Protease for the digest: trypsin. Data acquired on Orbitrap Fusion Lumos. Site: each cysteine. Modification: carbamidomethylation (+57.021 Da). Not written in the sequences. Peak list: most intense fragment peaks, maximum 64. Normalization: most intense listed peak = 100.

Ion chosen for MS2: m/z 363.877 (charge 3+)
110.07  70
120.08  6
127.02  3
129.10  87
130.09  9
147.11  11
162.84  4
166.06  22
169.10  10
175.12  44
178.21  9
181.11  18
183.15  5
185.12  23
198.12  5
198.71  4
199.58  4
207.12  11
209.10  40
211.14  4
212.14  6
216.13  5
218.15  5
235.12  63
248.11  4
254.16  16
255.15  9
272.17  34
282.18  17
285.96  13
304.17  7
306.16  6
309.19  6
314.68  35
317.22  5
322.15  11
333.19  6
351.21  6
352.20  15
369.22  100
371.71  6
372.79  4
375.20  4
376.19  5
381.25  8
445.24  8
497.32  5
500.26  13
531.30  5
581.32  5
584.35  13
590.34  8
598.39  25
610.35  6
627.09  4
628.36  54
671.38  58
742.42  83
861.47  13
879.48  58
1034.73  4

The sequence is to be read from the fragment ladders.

With m/z 363.877 and charge 3+, the precursor has a neutral mass of 1088.609 Da.

y series from the C-terminal end, starting value H2O + H+ (19.018):
y1 175.12: +156.10 = R
y2 272.17: +97.05 = P
y3 369.22: +97.05 = P
y4 497.32: +128.10 = K
y5 584.35: +87.03 = S
y6 671.38: +87.03 = S
y7 742.42: +71.04 = A
y8 879.48: +137.06 = H
Remainder from the last y ion to MH+: 210.14 = a gap, perhaps L/I + P

Result: <gap 210.14>HASSKPPR, incomplete where a mass is shown.

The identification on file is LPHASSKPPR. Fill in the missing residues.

210.14 = LP (calculated 210.137)
Its calculated mass is 1088.609 Da, and the precursor gives 1088.609.

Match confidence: 99%
What each peak is: y1 = 175.12 | y2 = 272.17 | y3 = 369.22 | y3++ = 185.12 | y4 = 497.32 | y5 = 584.35 | y6 = 671.38 | y7 = 742.42 | y7++ = 371.71 | y8 = 879.48 | b2 = 211.14 | y2-H2O = 254.16 | y2-NH3 = 255.15 | y3-H2O = 351.21 | y3-NH3 = 352.20 | y8-H2O = 861.47 | a2 = 183.15 | HA-CO internal = 181.11 | SK-H2O internal = 198.12 | PH-CO internal = 207.12 | HA internal = 209.10 | SK internal = 216.13 | PH internal = 235.12 | PHA internal = 306.16 | imm. H = 110.07